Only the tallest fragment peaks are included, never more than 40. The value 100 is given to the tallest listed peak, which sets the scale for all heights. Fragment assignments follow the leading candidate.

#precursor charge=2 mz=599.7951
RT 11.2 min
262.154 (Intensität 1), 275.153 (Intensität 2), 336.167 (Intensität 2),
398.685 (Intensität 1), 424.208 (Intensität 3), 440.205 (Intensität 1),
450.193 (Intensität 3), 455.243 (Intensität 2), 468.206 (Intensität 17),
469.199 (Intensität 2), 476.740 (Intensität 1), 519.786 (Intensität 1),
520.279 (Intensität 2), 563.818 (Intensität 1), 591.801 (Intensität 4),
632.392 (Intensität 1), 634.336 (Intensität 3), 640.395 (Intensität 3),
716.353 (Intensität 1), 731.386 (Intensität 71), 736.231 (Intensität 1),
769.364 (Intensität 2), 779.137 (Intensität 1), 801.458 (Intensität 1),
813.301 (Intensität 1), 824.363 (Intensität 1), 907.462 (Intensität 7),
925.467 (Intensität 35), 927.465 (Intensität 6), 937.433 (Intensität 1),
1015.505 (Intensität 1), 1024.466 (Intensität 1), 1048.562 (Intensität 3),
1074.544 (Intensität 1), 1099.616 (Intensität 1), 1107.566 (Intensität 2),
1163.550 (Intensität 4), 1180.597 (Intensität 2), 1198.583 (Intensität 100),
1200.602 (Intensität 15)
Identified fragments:
precursor 1198.583
y(6) 731.386
y(7) 925.467
b(3) 468.206
y(7)-18 907.462
b(3)-18 450.193
y(5) 634.336
b(6) 824.363
a(3) 440.205
b(8) 1024.466
y(2) 262.154
b(7) 937.433
y(8)^2+ 519.786
First choice: C(+57.02)LH(+57.02)PC(+57.02)VISR
P(correct): 90%
PTMs: carbamidomethylation on C1, carbamidomethylation on H3 and carbamidomethylation on C5
Chemical formula: C49H83N17O14S2
Matched intensity: 78%
Cleavages seen: 7 of 8
Neutral mass: 1197.576 Da

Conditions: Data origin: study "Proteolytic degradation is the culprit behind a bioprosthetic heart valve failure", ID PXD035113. Species: Homo sapiens. Protein digestion was performed with trypsin. Instrument: maXis.